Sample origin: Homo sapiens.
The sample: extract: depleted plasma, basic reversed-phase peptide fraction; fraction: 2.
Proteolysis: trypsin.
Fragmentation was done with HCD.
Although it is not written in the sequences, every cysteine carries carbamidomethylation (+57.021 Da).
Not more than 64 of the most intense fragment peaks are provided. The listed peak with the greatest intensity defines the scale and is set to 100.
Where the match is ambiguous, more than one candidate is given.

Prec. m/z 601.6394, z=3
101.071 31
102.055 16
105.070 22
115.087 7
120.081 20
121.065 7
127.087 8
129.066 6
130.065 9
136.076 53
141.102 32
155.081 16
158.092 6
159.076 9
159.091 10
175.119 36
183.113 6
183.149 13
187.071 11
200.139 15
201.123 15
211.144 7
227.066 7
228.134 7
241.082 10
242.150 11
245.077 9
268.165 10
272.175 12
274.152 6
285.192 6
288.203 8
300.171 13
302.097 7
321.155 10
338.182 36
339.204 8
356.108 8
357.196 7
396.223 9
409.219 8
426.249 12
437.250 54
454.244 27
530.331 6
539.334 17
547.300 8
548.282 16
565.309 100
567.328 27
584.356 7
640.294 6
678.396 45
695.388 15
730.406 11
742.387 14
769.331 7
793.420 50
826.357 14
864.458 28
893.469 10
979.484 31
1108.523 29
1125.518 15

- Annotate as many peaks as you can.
  175.12 [y1], 338.18 [y2], 437.25 [y3], 565.31 [y4], 678.40 [y5], 793.42 [y6], 864.46 [y7], 979.48 [y8], 1108.52 [y9], 300.17 [b2], 357.20 [b3], 454.24 [b4], 567.33 [b5], 695.39 [b6], 1125.52 [b10], 158.09 [y1-17], 321.16 [y2-17], 547.30 [y4-18], 548.28 [y4-17], 272.18 [a2], 426.25 [a4], 539.33 [a5], 127.09 [int GP-28], 155.08 [int GP], 159.08 [int DA-28], 183.15 [int PL-28], 187.07 [int DA], 200.14 [int QV-28], 211.14 [int PL], 227.07 [int ED-18], 228.13 [int QV], 242.15 [int LQ], 245.08 [int ED], 268.17 [int GPL], 302.10 [int DAD], 339.20 [int PLQ], 396.22 [int GPLQ], 101.07 [imm(Q)], 102.06 [imm(E)], 136.08 [imm(Y)], 159.09 [imm(W)]

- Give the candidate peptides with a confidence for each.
  #1 IWGPLQEDADIQVYR: 99%

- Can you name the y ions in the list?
  y1, y2, y3, y4, y5, y6, y7, y8 and y9.

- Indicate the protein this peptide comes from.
  A disintegrin and metalloproteinase with thrombospondin motifs 13 (ADAMTS13, Q76LX8), residues 645 to 659.

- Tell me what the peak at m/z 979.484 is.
  It is y8 at m/z 979.484: the last 8 residues (DADIQVYR), charge 1+.